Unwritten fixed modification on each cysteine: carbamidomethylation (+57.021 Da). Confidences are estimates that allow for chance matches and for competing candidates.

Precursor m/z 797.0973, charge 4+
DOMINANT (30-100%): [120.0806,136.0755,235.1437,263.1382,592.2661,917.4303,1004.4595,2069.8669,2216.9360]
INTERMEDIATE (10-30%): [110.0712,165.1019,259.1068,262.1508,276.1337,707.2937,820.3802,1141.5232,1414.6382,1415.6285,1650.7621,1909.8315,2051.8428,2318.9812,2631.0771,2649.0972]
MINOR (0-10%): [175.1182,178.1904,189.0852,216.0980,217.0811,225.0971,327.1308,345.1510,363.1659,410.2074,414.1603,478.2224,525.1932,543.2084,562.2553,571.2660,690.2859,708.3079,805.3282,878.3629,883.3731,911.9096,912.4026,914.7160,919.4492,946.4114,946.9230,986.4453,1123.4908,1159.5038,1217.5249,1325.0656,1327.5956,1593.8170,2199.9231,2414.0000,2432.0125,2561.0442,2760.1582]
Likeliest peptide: YVFQSENTFCSGDHVSWHSPLDNSESR
Chance of being right: 0.99
Calculated monoisotopic mass: 3184.3581 Da | Mass error: +0.6 ppm | Share of listed intensity explained: 83% | Bonds covered: 22 of 26 | Observed mass: 3184.360 Da | Order not shown by the fragments: Y1-V2, G12-D13, H14-V15, S24-E25
Ion assignments: imm H at 110.0712, imm F at 120.0806, imm Y at 136.0755, y1+ at 175.1182, internal SE-CO at 189.0852, internal QS at 216.0980, internal SE at 217.0811, internal HS at 225.0971, a2+ at 235.1437, y2+ at 262.1508, b2+ at 263.1382, internal FQ at 276.1337, y6-H2O++ at 345.1510, internal FQS at 363.1659, b3+ at 410.2074, y4+ at 478.2224, y10-H2O++ at 562.2553, y10++ at 571.2660, y5+ at 592.2661, y6+ at 707.2937, y7+ at 820.3802, y23+++ at 883.3731, y16++ at 911.9096, y8+ at 917.4303, y17-H2O++ at 946.4114, y17-NH3++ at 946.9230, y9-H2O+ at 986.4453, y9+ at 1004.4595, y10+ at 1141.5232, y20++ at 1159.5038, y11+ at 1327.5956, y12+ at 1414.6382, y14+ at 1650.7621, y17+ at 1909.8315, y18-H2O+ at 2051.8428, y18+ at 2069.8669, y19-NH3+ at 2199.9231, y19+ at 2216.9360, y21-H2O+ at 2414.0000, y21+ at 2432.0125, y22+ at 2561.0442, y23-NH3+ at 2631.0771

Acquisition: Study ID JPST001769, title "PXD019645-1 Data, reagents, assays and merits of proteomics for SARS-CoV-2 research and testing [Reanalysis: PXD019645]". Digestion protease: trypsin. Spectrometer: Orbitrap Fusion Lumos.